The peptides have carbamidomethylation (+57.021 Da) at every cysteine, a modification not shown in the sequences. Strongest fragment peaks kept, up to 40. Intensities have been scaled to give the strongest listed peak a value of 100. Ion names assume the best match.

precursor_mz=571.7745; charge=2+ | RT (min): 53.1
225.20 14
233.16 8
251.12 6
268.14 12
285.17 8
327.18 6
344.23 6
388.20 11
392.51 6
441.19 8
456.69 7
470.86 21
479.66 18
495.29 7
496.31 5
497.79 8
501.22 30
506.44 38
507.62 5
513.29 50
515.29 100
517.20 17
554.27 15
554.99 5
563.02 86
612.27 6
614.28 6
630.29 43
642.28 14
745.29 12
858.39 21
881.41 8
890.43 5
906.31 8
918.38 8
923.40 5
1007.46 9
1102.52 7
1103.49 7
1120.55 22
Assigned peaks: 501.22 y4, 630.29 y5, 745.29 y6, 858.39 y7, 285.17 b2, 513.29 b4, 642.28 b5, 470.86 b7^2+, 506.44 b8^2+, 612.27 y5-H2O, 268.14 b2-NH3, 495.29 b4-H2O, 923.40 b7-NH3, 614.28 a5, 563.02 parent-H2O^2+
Suggested sequence: QRIDEFEAL + a sodium ion in place of a proton (+21.982 Da) (site open)
Conf.: 0.90
Observed mass: 1141.534 Da

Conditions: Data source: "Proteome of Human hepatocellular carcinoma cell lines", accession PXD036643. Sample organism: Homo sapiens. Proteomic profiling of nine commonly used hepatocellular carcinoma cell lines, with each cell line's digest fractionated by high-pH reversed-phase chromatography into six fractions and analysed by data-dependent LC-MS/MS. The aim is a proteome overview of the cell lines and a spectral library for DIA quantification. The runs here are the six fractions of one replicate of the HCCLM3 cell line. Recorded for this sample: run type: fraction series; strain: HCCLM3; material: cultured cells; health: hepatocellular carcinoma; medium: DMEM with 10% fetal bovine serum; extract: whole-cell lysate tryptic peptides, high-pH reversed-phase fractionated; fraction: 1. Digestion was done with trypsin. Fragment spectra were generated by HCD and measured on Q Exactive HF. Fragment tolerance: 0.5 m/z.